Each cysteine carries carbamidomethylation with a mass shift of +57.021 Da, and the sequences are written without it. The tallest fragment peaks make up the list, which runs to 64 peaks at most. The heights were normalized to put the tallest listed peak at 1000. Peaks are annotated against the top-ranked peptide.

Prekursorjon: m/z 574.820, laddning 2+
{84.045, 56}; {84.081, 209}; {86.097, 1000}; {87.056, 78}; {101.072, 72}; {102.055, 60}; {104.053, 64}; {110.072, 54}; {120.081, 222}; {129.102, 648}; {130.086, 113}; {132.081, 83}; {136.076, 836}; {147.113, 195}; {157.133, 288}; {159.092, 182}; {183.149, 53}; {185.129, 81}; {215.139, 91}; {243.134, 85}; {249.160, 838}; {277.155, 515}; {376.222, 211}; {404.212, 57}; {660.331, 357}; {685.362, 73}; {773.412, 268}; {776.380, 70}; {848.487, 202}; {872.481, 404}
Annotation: y_1 = 147.11; y_3 = 404.21; y_6 = 660.33; y_7 = 773.41; y_8 = 872.48; b_2 = 277.16; b_3 = 376.22; y_1-H2O = 129.10; y_1-NH3 = 130.09; a_2 = 249.16; imm. E-H2O = 84.05; imm. K-NH3 = 84.08; imm. L/I = 86.10; imm. Q = 101.07; imm. E = 102.06; imm. Y = 136.08
First choice: YIVLGAQQEK
ID confidence: 80%
Close rivals: YIVIGAQQEK (15%)
These differ only by I and L, which have the same mass.

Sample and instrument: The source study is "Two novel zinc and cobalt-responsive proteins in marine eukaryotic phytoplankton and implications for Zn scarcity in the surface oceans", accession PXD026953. Sample details: organism: Thalassiosira pseudonana; strain: CCMP1335; material: whole cells; treatment: zinc added (no cobalt); time: log phase; medium: EDTA-buffered trace metal seawater medium. The digestion used trypsin. Tandem mass spectra were obtained on Q Exactive.